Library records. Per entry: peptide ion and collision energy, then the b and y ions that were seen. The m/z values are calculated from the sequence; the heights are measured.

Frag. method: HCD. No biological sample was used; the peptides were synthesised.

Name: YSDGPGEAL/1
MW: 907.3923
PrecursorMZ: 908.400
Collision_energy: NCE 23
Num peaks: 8
486.256 65 y5
520.204 4 b5
543.277 46 y6
577.225 13 b6
658.304 34 y7
706.268 95 b7
745.336 13 y8
777.305 100 b8

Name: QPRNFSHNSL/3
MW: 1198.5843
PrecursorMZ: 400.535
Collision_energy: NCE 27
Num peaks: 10
110.071 100 H immonium
132.102 78 y1
219.134 49 y2
382.220 6 b3
434.215 37 b7 2+
491.236 17 b8 2+
534.752 32 b9 2+
536.270 20 y9 2+
557.268 24 y5
730.363 15 b6

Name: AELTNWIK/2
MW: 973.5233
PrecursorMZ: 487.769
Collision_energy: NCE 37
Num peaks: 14
147.113 38 y1
201.087 100 b2
260.197 48 y2
314.171 3 b3
331.187 1 y5 2+
387.729 1 y6 2+
415.219 3 b4
446.276 29 y3
529.262 1 b5
560.319 22 y4
661.367 42 y5
715.341 1 b6
774.451 30 y6
903.493 3 y7

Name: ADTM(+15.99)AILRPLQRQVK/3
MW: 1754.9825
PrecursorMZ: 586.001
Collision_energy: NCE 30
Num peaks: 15
147.113 11 y1
187.071 14 b2
246.181 3 y2
288.119 10 b3
435.154 4 b4
506.192 3 b5
512.822 11 y8 2+
569.364 33 y9 2+
625.906 39 y10 2+
661.425 100 y11 2+
734.943 33 y12 2+
785.466 25 y13 2+
805.446 2 b14 2+
842.980 15 y14 2+
868.536 6 y7

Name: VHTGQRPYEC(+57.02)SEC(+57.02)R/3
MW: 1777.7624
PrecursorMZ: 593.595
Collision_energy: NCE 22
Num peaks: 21
175.119 1 y1
237.135 39 b2
335.150 5 y2
338.182 6 b3
340.185 1 b6 2+
395.204 1 b4
470.243 1 b8 2+
523.262 1 b5
534.765 1 b9 2+
550.710 1 y8 2+
551.224 1 y4
614.780 1 b10 2+
628.761 1 y9 2+
679.363 1 b6
692.790 1 y10 2+
711.255 1 y5
721.301 18 y11 2+
722.817 5 b12 2+
771.825 100 y12 2+
840.354 2 y13 2+
1100.414 1 y8

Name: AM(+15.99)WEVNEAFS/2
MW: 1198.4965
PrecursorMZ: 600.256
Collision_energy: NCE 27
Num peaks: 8
106.050 50 y1
219.080 31 b2
253.118 100 y2
534.202 31 b4
633.270 45 b5
747.313 30 b6
876.356 82 b7
947.393 77 b8

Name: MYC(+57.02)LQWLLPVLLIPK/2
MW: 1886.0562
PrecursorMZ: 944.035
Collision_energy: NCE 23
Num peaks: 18
244.166 55 y2
295.111 6 b2
357.250 19 y3
455.142 53 b3
568.226 19 b4
696.284 31 b5
779.539 76 y7
796.983 16 y13 2+
882.364 37 b6
892.623 83 y8
995.448 32 b7
1005.707 77 y9
1108.532 37 b8
1191.786 100 y10
1319.845 50 y11
1417.737 6 b11
1432.929 25 y12
1530.821 14 b12